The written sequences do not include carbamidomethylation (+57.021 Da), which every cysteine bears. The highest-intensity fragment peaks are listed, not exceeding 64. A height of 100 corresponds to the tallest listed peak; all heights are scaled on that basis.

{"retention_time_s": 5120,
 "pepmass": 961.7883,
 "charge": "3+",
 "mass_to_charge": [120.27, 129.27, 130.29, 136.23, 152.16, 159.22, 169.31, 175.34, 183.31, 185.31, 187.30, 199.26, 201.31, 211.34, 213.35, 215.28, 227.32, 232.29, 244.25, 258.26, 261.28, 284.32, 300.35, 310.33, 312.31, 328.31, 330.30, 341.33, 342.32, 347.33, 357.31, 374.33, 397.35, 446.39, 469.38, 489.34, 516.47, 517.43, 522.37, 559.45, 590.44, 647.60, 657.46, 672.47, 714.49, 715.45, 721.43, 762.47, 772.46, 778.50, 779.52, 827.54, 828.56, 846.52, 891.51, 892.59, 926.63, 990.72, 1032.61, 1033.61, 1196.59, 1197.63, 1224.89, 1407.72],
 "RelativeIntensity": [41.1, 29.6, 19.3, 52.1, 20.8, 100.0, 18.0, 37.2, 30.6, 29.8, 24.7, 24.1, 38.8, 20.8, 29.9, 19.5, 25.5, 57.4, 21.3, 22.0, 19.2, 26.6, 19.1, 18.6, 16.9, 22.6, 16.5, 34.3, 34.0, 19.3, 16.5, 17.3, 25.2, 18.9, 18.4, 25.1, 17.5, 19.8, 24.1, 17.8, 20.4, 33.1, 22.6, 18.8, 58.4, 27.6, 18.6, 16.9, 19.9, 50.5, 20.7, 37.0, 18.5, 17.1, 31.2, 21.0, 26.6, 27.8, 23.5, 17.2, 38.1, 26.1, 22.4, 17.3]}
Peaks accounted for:
159.22 → imm W
232.29 → y_2
778.50 → y_8
120.27 → imm F
1196.59 → b_11
175.34 → y_1
891.51 → y_9
990.72 → y_10
1197.63 → b_11 isotope
199.26 → b_2
328.31 → b_3
892.59 → y_9 isotope
779.52 → y_8 isotope
590.44 → b_5
772.46 → b_7-H2O
517.43 → y_5
215.28 → y_2-NH3
347.33 → y_3
300.35 → a_3
446.39 → y_9++
721.43 → y_7
310.33 → b_3-H2O
762.47 → a_7
330.30 → y_3-NH3
Candidate: TPEFDSLFSGDPIWATEVIGGM[Oxidation]GLDGR, probability 0.90
Modified residues: oxidation on M22
Error: -0.1 ppm
Explained intensity: 41%
Cleavages seen: 12 of 26
Taxon: Escherichia coli
Residues whose order the peaks leave open: T1-P2, F4-D5, S6-D11, P12-E17, G21-M22, G23-L24

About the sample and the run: Sampled organism(s): Escherichia coli. Sample conditions: material: cell pellet; medium: Mueller-Hinton II broth; time: overnight culture. Digested with trypsin. Spectra from Orbitrap Fusion Lumos, fragmentation method HCD. Fragment tolerance: 0.5 m/z.